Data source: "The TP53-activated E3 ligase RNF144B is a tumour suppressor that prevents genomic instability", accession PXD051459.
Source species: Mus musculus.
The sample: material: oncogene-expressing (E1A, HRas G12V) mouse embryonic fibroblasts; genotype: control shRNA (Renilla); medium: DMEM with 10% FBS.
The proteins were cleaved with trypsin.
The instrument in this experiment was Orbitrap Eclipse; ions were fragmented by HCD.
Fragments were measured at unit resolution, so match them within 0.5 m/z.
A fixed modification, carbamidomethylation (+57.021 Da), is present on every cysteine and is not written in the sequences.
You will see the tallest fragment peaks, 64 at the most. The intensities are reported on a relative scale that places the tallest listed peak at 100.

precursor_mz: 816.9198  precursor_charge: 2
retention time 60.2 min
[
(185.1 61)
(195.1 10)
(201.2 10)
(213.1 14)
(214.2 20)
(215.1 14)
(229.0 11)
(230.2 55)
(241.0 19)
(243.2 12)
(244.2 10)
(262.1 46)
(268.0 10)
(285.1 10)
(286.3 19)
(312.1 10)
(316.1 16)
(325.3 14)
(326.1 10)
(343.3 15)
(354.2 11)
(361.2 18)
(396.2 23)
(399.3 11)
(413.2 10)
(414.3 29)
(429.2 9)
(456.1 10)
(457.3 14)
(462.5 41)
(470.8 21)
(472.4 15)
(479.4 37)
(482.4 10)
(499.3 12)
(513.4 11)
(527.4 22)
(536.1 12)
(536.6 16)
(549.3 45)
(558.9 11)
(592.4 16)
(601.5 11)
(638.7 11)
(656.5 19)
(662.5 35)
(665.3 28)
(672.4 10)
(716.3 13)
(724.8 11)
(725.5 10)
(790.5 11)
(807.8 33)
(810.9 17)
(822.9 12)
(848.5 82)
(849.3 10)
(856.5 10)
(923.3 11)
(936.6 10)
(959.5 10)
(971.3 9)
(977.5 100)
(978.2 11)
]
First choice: ALTQLEEGELSTVDK, 0.99
Mods: none; Chemical formula: C69H117N17O28; Calculated monoisotopic mass: 1631.8254 Da; Share of listed intensity explained: 48%; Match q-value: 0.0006; Order taken from the database: A1-L2, G8-E9, D14-K15
Peak assignments: 262.1 y2 | 361.2 y3 | 462.5 y4 | 549.3 y5 | 662.5 y6 | 848.5 y8 | 977.5 y9 | 185.1 b2 | 286.3 b3 | 414.3 b4 | 527.4 b5 | 656.5 b6 | 971.3 b9 | 499.3 a5 | 396.2 b4-H2O or y7²⁺ | 807.8 precursor-H2O²⁺ | 849.3 y8 M+1